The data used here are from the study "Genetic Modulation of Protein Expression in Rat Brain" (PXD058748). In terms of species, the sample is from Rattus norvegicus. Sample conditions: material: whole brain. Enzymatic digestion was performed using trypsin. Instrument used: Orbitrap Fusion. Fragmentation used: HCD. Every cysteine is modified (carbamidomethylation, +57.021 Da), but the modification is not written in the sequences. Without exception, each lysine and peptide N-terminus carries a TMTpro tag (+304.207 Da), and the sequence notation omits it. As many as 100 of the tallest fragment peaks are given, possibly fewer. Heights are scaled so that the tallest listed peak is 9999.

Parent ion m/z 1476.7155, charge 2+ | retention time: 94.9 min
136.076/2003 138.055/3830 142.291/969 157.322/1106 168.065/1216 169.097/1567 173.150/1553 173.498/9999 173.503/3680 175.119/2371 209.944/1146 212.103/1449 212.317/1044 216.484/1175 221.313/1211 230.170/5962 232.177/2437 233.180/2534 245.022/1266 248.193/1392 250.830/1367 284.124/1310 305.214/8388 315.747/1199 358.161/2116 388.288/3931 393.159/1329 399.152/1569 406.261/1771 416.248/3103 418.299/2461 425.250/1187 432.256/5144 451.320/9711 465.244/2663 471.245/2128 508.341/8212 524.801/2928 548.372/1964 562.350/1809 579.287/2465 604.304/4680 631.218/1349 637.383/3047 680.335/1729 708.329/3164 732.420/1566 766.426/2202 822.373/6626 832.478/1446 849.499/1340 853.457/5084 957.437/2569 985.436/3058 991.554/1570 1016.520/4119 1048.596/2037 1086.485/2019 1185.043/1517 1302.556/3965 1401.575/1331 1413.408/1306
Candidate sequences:
1. CNENYTTDFIFNLYSEEGK 0.99
Elemental formula: C119[13C]14H196N26[15N]4O43S
Mass error: +0.7 ppm
Matched intensity: 42%
Cleavages seen: 13 of 18
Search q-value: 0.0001
Organism: Rattus norvegicus
Precursor neutral mass: 2951.416 Da
Residues the ladder does not order: T7-D8, F9-L13
Ions assigned: immonium Y at 136.076, cleaved tag at 305.214, y1 at 451.320, b1 at 465.244, y2 at 508.341, b2 at 579.287, y3 at 637.383, a3 at 680.335, b3 at 708.329, y4 at 766.426, b4 at 822.373, y5 at 853.457, a5 at 957.437, b5 at 985.436, y6 at 1016.520, b6 at 1086.485, b8 at 1302.556